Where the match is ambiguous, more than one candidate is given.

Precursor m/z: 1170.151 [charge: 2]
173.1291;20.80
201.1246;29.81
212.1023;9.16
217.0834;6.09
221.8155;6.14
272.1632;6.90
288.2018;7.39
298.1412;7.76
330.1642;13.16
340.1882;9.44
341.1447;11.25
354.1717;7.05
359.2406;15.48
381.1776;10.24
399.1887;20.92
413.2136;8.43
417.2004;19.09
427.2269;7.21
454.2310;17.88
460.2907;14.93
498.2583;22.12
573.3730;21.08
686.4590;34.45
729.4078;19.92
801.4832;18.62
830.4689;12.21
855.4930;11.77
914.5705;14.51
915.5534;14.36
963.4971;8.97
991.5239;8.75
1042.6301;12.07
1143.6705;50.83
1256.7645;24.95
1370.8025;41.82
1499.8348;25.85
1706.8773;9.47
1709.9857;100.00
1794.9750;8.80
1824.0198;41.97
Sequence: SLESVNPLENLTQLDILTAIR - 99%
Mods: none
Formula: C102H175N27O35
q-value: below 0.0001
Neutral mass: 2338.287 Da
Order taken from the database: S1-L2, P7-L8, I20-R21
Ion assignments: {"y15": 1709.9857, "y10": 1143.6705, "y16": 1824.0198, "y12": 1370.8025, "y6": 686.4590, "b2": 201.1246, "y13": 1499.8348, "y11": 1256.7645, "b5-H2O": 498.2583, "y5": 573.3730, "b4-H2O": 399.1887, "a2": 173.1291, "b4": 417.2004, "y7": 801.4832, "int. NPLE": 454.2310, "y3": 359.2406, "y4": 460.2907, "y8": 914.5705, "b3": 330.1642, "y9": 1042.6301, "y15++": 855.4930, "int. PLE": 340.1882, "int. NP": 212.1023, "y2": 288.2018, "int. ES": 217.0834}

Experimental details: The peptides come from proteins digested with trypsin. How were the ions fragmented? By HCD.